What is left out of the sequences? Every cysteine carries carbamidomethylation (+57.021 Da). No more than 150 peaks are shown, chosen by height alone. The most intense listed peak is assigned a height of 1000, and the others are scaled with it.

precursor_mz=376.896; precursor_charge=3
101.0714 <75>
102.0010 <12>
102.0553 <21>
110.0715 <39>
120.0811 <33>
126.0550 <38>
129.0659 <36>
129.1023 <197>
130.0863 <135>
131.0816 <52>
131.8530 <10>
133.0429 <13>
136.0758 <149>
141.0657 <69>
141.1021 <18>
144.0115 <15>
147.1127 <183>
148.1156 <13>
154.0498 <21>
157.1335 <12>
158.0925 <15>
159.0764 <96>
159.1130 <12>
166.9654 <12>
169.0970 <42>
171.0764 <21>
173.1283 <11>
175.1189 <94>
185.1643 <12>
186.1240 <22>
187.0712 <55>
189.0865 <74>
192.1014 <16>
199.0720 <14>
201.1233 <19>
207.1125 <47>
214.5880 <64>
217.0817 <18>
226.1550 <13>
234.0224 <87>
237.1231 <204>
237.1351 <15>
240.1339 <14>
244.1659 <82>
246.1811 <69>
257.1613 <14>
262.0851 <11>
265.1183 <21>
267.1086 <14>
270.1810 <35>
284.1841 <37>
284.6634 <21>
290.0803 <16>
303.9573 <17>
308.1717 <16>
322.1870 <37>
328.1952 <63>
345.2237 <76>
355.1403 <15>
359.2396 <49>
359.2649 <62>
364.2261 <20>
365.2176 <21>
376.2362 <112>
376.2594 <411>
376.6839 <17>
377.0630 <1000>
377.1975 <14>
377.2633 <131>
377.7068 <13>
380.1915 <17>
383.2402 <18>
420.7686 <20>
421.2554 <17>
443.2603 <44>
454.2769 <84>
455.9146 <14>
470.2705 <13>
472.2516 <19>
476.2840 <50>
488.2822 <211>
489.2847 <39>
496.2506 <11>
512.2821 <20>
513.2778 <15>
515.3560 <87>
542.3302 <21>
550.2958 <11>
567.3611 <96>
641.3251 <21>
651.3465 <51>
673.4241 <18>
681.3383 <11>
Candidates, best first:
#1 KGAAQGTGVLVK (0.99)
Modifications: none
Molecular formula: C49H89N15O15
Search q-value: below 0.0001
Protein match: ATP-dependent DNA helicase Q4 (Recql4, Q75NR7)
Taxon: Mus musculus
Precursor neutral mass: 1127.666 Da
Stretches of unproven order: K1-G2, G8-V9
Assigned peaks: [(101.0714, "imm. Q"), (120.0811, "b3-H2O^2"), (129.1023, "y1-H2O"), (130.0863, "y1-NH3"), (147.1127, "y1"), (148.1156, "y1 13C"), (169.0970, "b2-NH3"), (186.1240, "b2"), (240.1339, "b3-NH3"), (246.1811, "y2"), (257.1613, "b3"), (270.1810, "internal GVL"), (328.1952, "b4"), (359.2649, "y3"), (496.2506, "b6-NH3"), (513.2778, "b6"), (515.3560, "y5"), (673.4241, "y7")]

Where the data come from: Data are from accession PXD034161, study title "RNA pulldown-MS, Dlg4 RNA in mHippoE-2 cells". Sample species: Mus musculus. Recorded for this sample: strain: mHippoE-2; material: hippocampal cell line lysate; extract: RNA pulldown, streptavidin-agarose, biotin elution. Proteins were proteolysed with trypsin. Which instrument? Q Exactive HF.